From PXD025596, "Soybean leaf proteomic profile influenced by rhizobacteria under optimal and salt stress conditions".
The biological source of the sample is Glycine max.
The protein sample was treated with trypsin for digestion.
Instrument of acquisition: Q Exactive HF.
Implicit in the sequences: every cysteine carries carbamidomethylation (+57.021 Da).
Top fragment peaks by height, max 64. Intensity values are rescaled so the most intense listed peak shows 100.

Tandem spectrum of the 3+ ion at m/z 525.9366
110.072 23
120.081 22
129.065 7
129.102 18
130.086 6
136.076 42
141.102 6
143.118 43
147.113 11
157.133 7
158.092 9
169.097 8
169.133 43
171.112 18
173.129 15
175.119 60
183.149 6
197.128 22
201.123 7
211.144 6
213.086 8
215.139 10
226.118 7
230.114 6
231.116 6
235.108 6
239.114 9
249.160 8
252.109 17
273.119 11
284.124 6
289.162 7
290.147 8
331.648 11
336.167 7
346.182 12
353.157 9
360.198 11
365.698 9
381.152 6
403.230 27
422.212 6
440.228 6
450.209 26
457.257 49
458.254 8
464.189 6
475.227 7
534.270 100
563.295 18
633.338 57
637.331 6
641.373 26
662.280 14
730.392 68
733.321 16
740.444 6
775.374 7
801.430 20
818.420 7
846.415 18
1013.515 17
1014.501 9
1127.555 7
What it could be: {"LPTHNPDAPVMLDR": "very high"}
Formula: C68H110N20O21S
Theoretical neutral mass: 1574.7875 Da
Precursor mass error: +0.3 ppm
Matched intensity: 61%
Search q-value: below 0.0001
Protein match: caffeate O-methyltransferase (LOC100780100, C6TIJ7)
Location: 66-79
Fragment matches:
  110.072 Imm-H
  141.102 internal-AP-CO
  158.092 y_1-NH3
  169.097 internal-AP
  169.133 internal-PV-CO
  175.119 y_1
  183.149 a_2
  197.128 internal-PV
  211.144 b_2
  213.086 internal-PD
  231.116 internal-VM
  239.114 internal-TH
  252.109 internal-HN
  273.119 y_2-NH3
  284.124 internal-PDA
  290.147 y_2
  336.167 internal-PTH
  353.157 internal-THN
  365.698 y_6^2
  403.230 y_3
  422.212 y_11^3
  450.209 internal-PTHN
  464.189 internal-HNPD
  534.270 y_4
  563.295 b_5
  633.338 y_5
  730.392 y_6
  775.374 b_7
  801.430 y_7
  818.420 a_8
  846.415 b_8
  1013.515 y_9
  1127.555 y_10
Likely co-fragmented peptide: GASTGYDNAVALPAGGR [z=3] - b_2 129.065, y_3 289.162, y_4 360.198, y_7 641.373, y_8 740.444